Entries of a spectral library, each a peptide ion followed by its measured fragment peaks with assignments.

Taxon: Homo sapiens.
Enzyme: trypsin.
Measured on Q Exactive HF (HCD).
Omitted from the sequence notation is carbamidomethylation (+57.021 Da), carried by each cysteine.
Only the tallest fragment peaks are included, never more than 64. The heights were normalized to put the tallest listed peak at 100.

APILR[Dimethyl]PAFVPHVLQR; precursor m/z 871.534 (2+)
120.081 Th, 13 <F immonium>
129.102 Th, 16
136.076 Th, 13
141.102 Th, 9 <a(2)>
147.112 Th, 5
159.091 Th, 5
167.093 Th, 16
169.097 Th, 26 <b(2)>
175.119 Th, 40 <y(1)>
178.064 Th, 29
183.149 Th, 10 <internal-PI-CO>
207.124 Th, 5 <internal-PH-CO>
211.144 Th, 5 <internal-PI>
212.103 Th, 10
216.098 Th, 5
231.097 Th, 10
235.120 Th, 16 <internal-PH>
282.181 Th, 22 <b(3)>
294.181 Th, 9
321.068 Th, 5
353.172 Th, 14
381.168 Th, 6
395.265 Th, 11 <b(4)>
463.302 Th, 10
534.344 Th, 18
545.841 Th, 5 <b(10)++>
579.397 Th, 12 <b(5)>
614.372 Th, 26 <b(11)++>
663.907 Th, 15 <b(12)++>
720.450 Th, 10 <b(13)++>
720.949 Th, 15 <b(13)++ isotope>
732.415 Th, 11 <y(6)-NH3>
749.440 Th, 31 <y(6)>
784.479 Th, 5 <b(14)++>
818.459 Th, 13
821.162 Th, 10
827.994 Th, 17
828.494 Th, 25
841.502 Th, 14
842.021 Th, 13
848.507 Th, 6 <y(7)>
849.008 Th, 19
849.507 Th, 26
862.508 Th, 12
863.022 Th, 58 <p-NH3++>
863.523 Th, 81 <p-NH3++ isotope>
894.561 Th, 13 <b(8)>
895.554 Th, 15
965.634 Th, 10 <a(9)>
981.527 Th, 11
982.041 Th, 10
993.630 Th, 31 <b(9)>
995.596 Th, 10
1161.657 Th, 10
1163.670 Th, 100 <y(10)>
1220.566 Th, 8
1227.730 Th, 9 <b(11)>
1302.746 Th, 10
1303.770 Th, 8
1359.716 Th, 9
1360.725 Th, 13
1415.827 Th, 5
1567.941 Th, 11 <b(14)>
1568.944 Th, 13 <b(14) isotope>
Chance of being right: 0.85